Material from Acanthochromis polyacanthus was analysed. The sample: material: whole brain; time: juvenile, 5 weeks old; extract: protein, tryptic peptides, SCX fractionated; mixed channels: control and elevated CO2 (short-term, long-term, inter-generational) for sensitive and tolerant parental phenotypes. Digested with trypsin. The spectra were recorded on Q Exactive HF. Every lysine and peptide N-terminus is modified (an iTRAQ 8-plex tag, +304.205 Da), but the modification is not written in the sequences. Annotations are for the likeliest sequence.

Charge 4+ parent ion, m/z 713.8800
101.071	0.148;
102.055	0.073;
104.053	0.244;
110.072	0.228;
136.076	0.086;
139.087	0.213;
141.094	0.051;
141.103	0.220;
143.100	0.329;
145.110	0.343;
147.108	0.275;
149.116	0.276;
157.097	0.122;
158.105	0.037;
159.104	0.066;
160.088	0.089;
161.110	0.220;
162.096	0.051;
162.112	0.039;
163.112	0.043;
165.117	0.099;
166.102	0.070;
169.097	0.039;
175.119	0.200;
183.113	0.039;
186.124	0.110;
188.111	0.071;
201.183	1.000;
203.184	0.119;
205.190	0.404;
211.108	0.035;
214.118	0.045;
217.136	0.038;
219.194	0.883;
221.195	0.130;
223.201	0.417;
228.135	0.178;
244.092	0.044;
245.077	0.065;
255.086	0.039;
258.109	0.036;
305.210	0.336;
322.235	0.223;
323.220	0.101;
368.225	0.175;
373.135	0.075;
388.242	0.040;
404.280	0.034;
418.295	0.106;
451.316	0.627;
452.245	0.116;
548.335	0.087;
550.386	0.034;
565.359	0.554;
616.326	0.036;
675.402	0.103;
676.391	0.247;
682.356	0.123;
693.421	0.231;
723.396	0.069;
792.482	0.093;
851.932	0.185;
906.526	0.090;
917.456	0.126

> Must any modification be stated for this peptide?
Yes, the peptide has oxidation on M1.

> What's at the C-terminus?
K (lysine).

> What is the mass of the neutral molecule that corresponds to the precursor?
M = (m/z − 1.00728) × 4 = 2851.491 Da.

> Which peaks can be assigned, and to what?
{"101.071": "imm. Q", "102.055": "imm. E", "104.053": "imm. M", "305.210": "tag ion", "373.135": "int DEQ", "451.316": "y1", "452.245": "b1", "548.335": "y2-NH3", "565.359": "y2", "616.326": "b5(2+)", "675.402": "y3-H2O", "676.391": "y3-NH3", "693.421": "y3", "792.482": "y4", "851.932": "b9(2+)", "906.526": "y5", "917.456": "b10(2+)"}

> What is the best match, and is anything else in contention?
M(ox)SMKEVDEQMLNVQNK, probable, 95%

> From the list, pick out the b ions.
b1, b5, b9 and b10.

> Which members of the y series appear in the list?
y1, y2, y3, y4 and y5.

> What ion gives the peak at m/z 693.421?
mz=693.421; ion=y3; description=the last 3 residues (QNK), charge 1+